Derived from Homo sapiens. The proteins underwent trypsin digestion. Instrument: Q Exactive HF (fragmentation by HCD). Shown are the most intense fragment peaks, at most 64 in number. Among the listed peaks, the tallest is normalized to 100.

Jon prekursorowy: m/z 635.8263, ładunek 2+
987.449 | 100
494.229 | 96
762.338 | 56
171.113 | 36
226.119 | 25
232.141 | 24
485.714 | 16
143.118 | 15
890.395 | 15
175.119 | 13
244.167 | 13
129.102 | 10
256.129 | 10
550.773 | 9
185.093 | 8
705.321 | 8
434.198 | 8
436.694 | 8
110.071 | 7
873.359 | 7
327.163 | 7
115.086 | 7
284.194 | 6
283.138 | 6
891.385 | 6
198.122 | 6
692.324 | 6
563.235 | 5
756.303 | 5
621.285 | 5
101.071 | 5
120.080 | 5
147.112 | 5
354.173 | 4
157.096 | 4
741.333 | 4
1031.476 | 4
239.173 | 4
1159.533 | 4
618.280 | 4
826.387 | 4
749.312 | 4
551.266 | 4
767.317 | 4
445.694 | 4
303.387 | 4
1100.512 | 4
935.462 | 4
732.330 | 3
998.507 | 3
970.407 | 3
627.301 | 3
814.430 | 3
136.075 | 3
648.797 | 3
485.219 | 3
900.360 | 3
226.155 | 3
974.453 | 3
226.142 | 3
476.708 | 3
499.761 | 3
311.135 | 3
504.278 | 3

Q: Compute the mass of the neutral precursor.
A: 1269.638 Da, i.e. (m/z − 1.00728) × 2.

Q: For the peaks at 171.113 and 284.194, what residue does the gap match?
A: For a gap of 113.081, the match is leucine or isoleucine (L/I), with residue mass 113.084.

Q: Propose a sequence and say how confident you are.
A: AVIPQGAAESDGR, probability 99%

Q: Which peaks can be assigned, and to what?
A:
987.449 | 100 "y10+"
494.229 | 96 "y10++"
762.338 | 56 "y8+"
171.113 | 36 "b2+"
226.119 | 25 "int PQ"
232.141 | 24 "y2+"
485.714 | 16 "y10-NH3++"
143.118 | 15 "a2+"
890.395 | 15 "y9+"
175.119 | 13 "y1+"
244.167 | 13 "?"
129.102 | 10 "?"
256.129 | 10 "?"
550.773 | 9 "y11++"
185.093 | 8 "?"
705.321 | 8 "y7+"
434.198 | 8 "y4+"
436.694 | 8 "y9-H2O++"
110.071 | 7 "?"
873.359 | 7 "y9-NH3+"
327.163 | 7 "?"
115.086 | 7 "?"
284.194 | 6 "b3+"
283.138 | 6 "int PQG"
891.385 | 6 "?"
198.122 | 6 "int PQ-CO"
692.324 | 6 "?"
563.235 | 5 "y5+"
756.303 | 5 "?"
621.285 | 5 "?"
101.071 | 5 "imm(Q)"
120.080 | 5 "?"
147.112 | 5 "?"
354.173 | 4 "?"
157.096 | 4 "?"
741.333 | 4 "?"
1031.476 | 4 "?"
239.173 | 4 "?"
1159.533 | 4 "?"
618.280 | 4 "?"
826.387 | 4 "?"
749.312 | 4 "?"
551.266 | 4 "?"
767.317 | 4 "?"
445.694 | 4 "y9++"
303.387 | 4 "?"
1100.512 | 4 "y11+"
935.462 | 4 "?"
732.330 | 3 "?"
998.507 | 3 "?"
970.407 | 3 "y10-NH3+"
627.301 | 3 "parent-NH3++"
814.430 | 3 "?"
136.075 | 3 "?"
648.797 | 3 "?"
485.219 | 3 "y10-H2O++"
900.360 | 3 "?"
226.155 | 3 "?"
974.453 | 3 "?"
226.142 | 3 "?"
476.708 | 3 "?"
499.761 | 3 "?"
311.135 | 3 "?"
504.278 | 3 "?"

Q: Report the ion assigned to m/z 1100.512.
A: That's y11+ at m/z 1100.512, in other words the last 11 residues (IPQGAAESDGR), charge 1+.

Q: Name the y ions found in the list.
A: y1, y2, y4, y5, y7, y8, y9, y10 and y11.

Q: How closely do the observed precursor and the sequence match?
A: With a calculated m/z of 635.8229, the error comes to +5.3 ppm.

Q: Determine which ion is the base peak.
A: The annotation at m/z 987.449 is y10+, which stands for the last 10 residues (PQGAAESDGR), charge 1+.